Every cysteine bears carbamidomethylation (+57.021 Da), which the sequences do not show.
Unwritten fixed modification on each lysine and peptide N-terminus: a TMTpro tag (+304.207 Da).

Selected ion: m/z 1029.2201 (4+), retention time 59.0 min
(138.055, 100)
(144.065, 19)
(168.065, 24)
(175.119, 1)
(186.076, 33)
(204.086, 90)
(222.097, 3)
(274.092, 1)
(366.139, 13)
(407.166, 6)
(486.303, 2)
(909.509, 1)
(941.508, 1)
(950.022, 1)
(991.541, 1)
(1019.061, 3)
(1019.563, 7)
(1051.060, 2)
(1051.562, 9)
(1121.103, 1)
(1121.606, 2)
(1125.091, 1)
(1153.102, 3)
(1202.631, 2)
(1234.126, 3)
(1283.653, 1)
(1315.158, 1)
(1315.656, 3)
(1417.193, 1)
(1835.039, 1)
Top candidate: unidentified
Observed mass: 4112.851 Da

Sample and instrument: Species: Homo sapiens. Recorded for this sample: material: aortic valve leaflet; extract: guanidine HCl extract, glycopeptide enriched (HILIC-Z); multiplexed groups: control valve, noncalcified and calcified regions of diseased valve, pooled reference. Proteins were cut into peptides with trypsin. Instrument = Orbitrap Ascend; fragmentation = HCD.